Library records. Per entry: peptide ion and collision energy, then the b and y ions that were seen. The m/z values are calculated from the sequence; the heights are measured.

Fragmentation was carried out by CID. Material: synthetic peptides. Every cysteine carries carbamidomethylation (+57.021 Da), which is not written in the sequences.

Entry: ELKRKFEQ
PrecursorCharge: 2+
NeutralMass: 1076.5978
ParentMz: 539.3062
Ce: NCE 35
msms:
- mz: 243.1339
  intensity: 3
  ion: "b2"
- mz: 276.1190
  intensity: 5
  ion: "y2"
- mz: 401.7503
  intensity: 8
  ion: "b6 2+"
- mz: 418.2429
  intensity: 26
  ion: "y6 2+"
- mz: 423.1874
  intensity: 7
  ion: "y3"
- mz: 466.2716
  intensity: 74
  ion: "b7 2+"
- mz: 474.7849
  intensity: 100
  ion: "y7 2+"
- mz: 527.3300
  intensity: 21
  ion: "b4"
- mz: 551.2824
  intensity: 8
  ion: "y4"
- mz: 655.4250
  intensity: 10
  ion: "b5"
- mz: 707.3835
  intensity: 15
  ion: "y5"
- mz: 802.4934
  intensity: 15
  ion: "b6"
- mz: 835.4785
  intensity: 11
  ion: "y6"
- mz: 931.5359
  intensity: 31
  ion: "b7"
- mz: 948.5625
  intensity: 3
  ion: "y7"

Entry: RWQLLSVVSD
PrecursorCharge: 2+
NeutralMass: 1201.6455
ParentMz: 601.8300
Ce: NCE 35
msms:
- mz: 221.0768
  intensity: 34
  ion: "y2"
- mz: 320.1452
  intensity: 21
  ion: "y3"
- mz: 343.1877
  intensity: 2
  ion: "b2"
- mz: 419.2137
  intensity: 9
  ion: "y4"
- mz: 442.2610
  intensity: 22
  ion: "b7 2+"
- mz: 471.2463
  intensity: 7
  ion: "b3"
- mz: 491.7953
  intensity: 100
  ion: "b8 2+"
- mz: 506.2457
  intensity: 36
  ion: "y5"
- mz: 535.3113
  intensity: 83
  ion: "b9 2+"
- mz: 584.3303
  intensity: 26
  ion: "b4"
- mz: 619.3297
  intensity: 6
  ion: "y6"
- mz: 697.4144
  intensity: 57
  ion: "b5"
- mz: 732.4138
  intensity: 4
  ion: "y7"
- mz: 784.4464
  intensity: 19
  ion: "b6"
- mz: 860.4724
  intensity: 2
  ion: "y8"
- mz: 883.5148
  intensity: 66
  ion: "b7"
- mz: 982.5833
  intensity: 88
  ion: "b8"

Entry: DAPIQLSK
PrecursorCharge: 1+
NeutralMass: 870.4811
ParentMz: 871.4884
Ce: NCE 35
msms:
- mz: 284.1241
  intensity: 2
  ion: "b3"
- mz: 347.2289
  intensity: 5
  ion: "y3"
- mz: 397.2082
  intensity: 3
  ion: "b4"
- mz: 475.2875
  intensity: 11
  ion: "y4"
- mz: 525.2667
  intensity: 11
  ion: "b5"
- mz: 588.3715
  intensity: 3
  ion: "y5"
- mz: 638.3508
  intensity: 24
  ion: "b6"
- mz: 685.4243
  intensity: 63
  ion: "y6"
- mz: 725.3828
  intensity: 12
  ion: "b7"
- mz: 756.4614
  intensity: 100
  ion: "y7"

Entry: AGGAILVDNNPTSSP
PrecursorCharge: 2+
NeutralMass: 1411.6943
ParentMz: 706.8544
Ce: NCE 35
msms:
- mz: 203.1026
  intensity: 3
  ion: "y2"
- mz: 257.1244
  intensity: 3
  ion: "b4"
- mz: 290.1347
  intensity: 2
  ion: "y3"
- mz: 370.2085
  intensity: 13
  ion: "b5"
- mz: 483.2926
  intensity: 19
  ion: "b6"
- mz: 488.2351
  intensity: 17
  ion: "y5"
- mz: 582.3610
  intensity: 100
  ion: "b7"
- mz: 602.2780
  intensity: 6
  ion: "y6"
- mz: 697.3879
  intensity: 32
  ion: "b8"
- mz: 716.3210
  intensity: 13
  ion: "y7"
- mz: 811.4308
  intensity: 6
  ion: "b9"
- mz: 831.3479
  intensity: 88
  ion: "y8"
- mz: 925.4738
  intensity: 20
  ion: "b10"
- mz: 930.4163
  intensity: 22
  ion: "y9"
- mz: 1022.5266
  intensity: 1
  ion: "b11"
- mz: 1043.5004
  intensity: 18
  ion: "y10"
- mz: 1123.5742
  intensity: 14
  ion: "b12"
- mz: 1156.5845
  intensity: 3
  ion: "y11"
- mz: 1210.6062
  intensity: 33
  ion: "b13"
- mz: 1297.6383
  intensity: 51
  ion: "b14"

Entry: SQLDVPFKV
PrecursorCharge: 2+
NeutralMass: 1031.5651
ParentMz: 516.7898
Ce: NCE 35
msms:
- mz: 216.0979
  intensity: 49
  ion: "b2"
- mz: 246.1812
  intensity: 11
  ion: "y2"
- mz: 329.1819
  intensity: 20
  ion: "b3"
- mz: 393.2496
  intensity: 4
  ion: "y3"
- mz: 444.2089
  intensity: 18
  ion: "b4"
- mz: 458.2504
  intensity: 13
  ion: "b8 2+"
- mz: 473.2738
  intensity: 5
  ion: "y8 2+"
- mz: 490.3024
  intensity: 96
  ion: "y4"
- mz: 543.2773
  intensity: 65
  ion: "b5"
- mz: 589.3708
  intensity: 15
  ion: "y5"
- mz: 640.3301
  intensity: 2
  ion: "b6"
- mz: 704.3978
  intensity: 44
  ion: "y6"
- mz: 787.3985
  intensity: 15
  ion: "b7"
- mz: 817.4818
  intensity: 100
  ion: "y7"
- mz: 915.4935
  intensity: 8
  ion: "b8"

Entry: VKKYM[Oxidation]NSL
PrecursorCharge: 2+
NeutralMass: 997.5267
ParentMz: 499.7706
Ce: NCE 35
msms:
- mz: 219.1339
  intensity: 12
  ion: "y2"
- mz: 228.1707
  intensity: 26
  ion: "b2"
- mz: 260.1681
  intensity: 4
  ion: "b4 2+"
- mz: 333.1768
  intensity: 7
  ion: "y3"
- mz: 356.2656
  intensity: 5
  ion: "b3"
- mz: 390.7073
  intensity: 6
  ion: "b6 2+"
- mz: 434.2233
  intensity: 73
  ion: "b7 2+"
- mz: 450.2364
  intensity: 67
  ion: "y7 2+"
- mz: 480.2122
  intensity: 10
  ion: "y4"
- mz: 519.3289
  intensity: 8
  ion: "b4"
- mz: 643.2756
  intensity: 22
  ion: "y5"
- mz: 666.3643
  intensity: 22
  ion: "b5"
- mz: 771.3705
  intensity: 100
  ion: "y6"
- mz: 780.4073
  intensity: 13
  ion: "b6"
- mz: 867.4393
  intensity: 4
  ion: "b7"
- mz: 899.4655
  intensity: 5
  ion: "y7"

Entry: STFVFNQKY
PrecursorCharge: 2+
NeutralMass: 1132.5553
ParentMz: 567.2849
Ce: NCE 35
msms:
- mz: 182.0812
  intensity: 13
  ion: "y1"
- mz: 189.0870
  intensity: 9
  ion: "b2"
- mz: 310.1761
  intensity: 11
  ion: "y2"
- mz: 336.1554
  intensity: 24
  ion: "b3"
- mz: 399.7109
  intensity: 3
  ion: "y6 2+"
- mz: 435.2238
  intensity: 40
  ion: "b4"
- mz: 438.2347
  intensity: 8
  ion: "y3"
- mz: 473.2451
  intensity: 66
  ion: "y7 2+"
- mz: 476.7480
  intensity: 14
  ion: "b8 2+"
- mz: 523.7689
  intensity: 4
  ion: "y8 2+"
- mz: 552.2776
  intensity: 42
  ion: "y4"
- mz: 582.2922
  intensity: 13
  ion: "b5"
- mz: 696.3351
  intensity: 6
  ion: "b6"
- mz: 699.3461
  intensity: 100
  ion: "y5"
- mz: 798.4145
  intensity: 42
  ion: "y6"
- mz: 824.3937
  intensity: 10
  ion: "b7"
- mz: 945.4828
  intensity: 44
  ion: "y7"
- mz: 952.4887
  intensity: 32
  ion: "b8"

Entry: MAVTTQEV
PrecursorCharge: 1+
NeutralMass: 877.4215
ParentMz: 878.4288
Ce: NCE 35
msms:
- mz: 302.1533
  intensity: 2
  ion: "b3"
- mz: 375.1874
  intensity: 9
  ion: "y3"
- mz: 403.2010
  intensity: 5
  ion: "b4"
- mz: 476.2351
  intensity: 14
  ion: "y4"
- mz: 504.2487
  intensity: 9
  ion: "b5"
- mz: 577.2828
  intensity: 28
  ion: "y5"
- mz: 632.3073
  intensity: 38
  ion: "b6"
- mz: 676.3512
  intensity: 14
  ion: "y6"
- mz: 761.3498
  intensity: 100
  ion: "b7"

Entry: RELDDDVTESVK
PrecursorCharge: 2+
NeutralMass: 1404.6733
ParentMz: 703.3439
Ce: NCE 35
msms:
- mz: 246.1812
  intensity: 9
  ion: "y2"
- mz: 286.1510
  intensity: 3
  ion: "b2"
- mz: 331.6896
  intensity: 4
  ion: "y6 2+"
- mz: 333.2133
  intensity: 28
  ion: "y3"
- mz: 372.6616
  intensity: 4
  ion: "b6 2+"
- mz: 389.2031
  intensity: 3
  ion: "y7 2+"
- mz: 399.2350
  intensity: 10
  ion: "b3"
- mz: 422.1958
  intensity: 5
  ion: "b7 2+"
- mz: 462.2558
  intensity: 14
  ion: "y4"
- mz: 472.7196
  intensity: 19
  ion: "b8 2+"
- mz: 504.2300
  intensity: 5
  ion: "y9 2+"
- mz: 514.2620
  intensity: 73
  ion: "b4"
- mz: 537.2409
  intensity: 6
  ion: "b9 2+"
- mz: 560.7720
  intensity: 4
  ion: "y10 2+"
- mz: 563.3035
  intensity: 32
  ion: "y5"
- mz: 580.7570
  intensity: 21
  ion: "b10 2+"
- mz: 625.2933
  intensity: 13
  ion: "y11 2+"
- mz: 629.2889
  intensity: 64
  ion: "b5"
- mz: 630.2911
  intensity: 19
  ion: "b11 2+"
- mz: 662.3719
  intensity: 62
  ion: "y6"
- mz: 744.3159
  intensity: 100
  ion: "b6"
- mz: 777.3989
  intensity: 46
  ion: "y7"
- mz: 843.3843
  intensity: 91
  ion: "b7"
- mz: 892.4258
  intensity: 60
  ion: "y8"
- mz: 944.4319
  intensity: 37
  ion: "b8"
- mz: 1007.4528
  intensity: 5
  ion: "y9"
- mz: 1073.4746
  intensity: 69
  ion: "b9"
- mz: 1120.5369
  intensity: 4
  ion: "y10"
- mz: 1160.5066
  intensity: 60
  ion: "b10"
- mz: 1249.5795
  intensity: 5
  ion: "y11"
- mz: 1259.5750
  intensity: 81
  ion: "b11"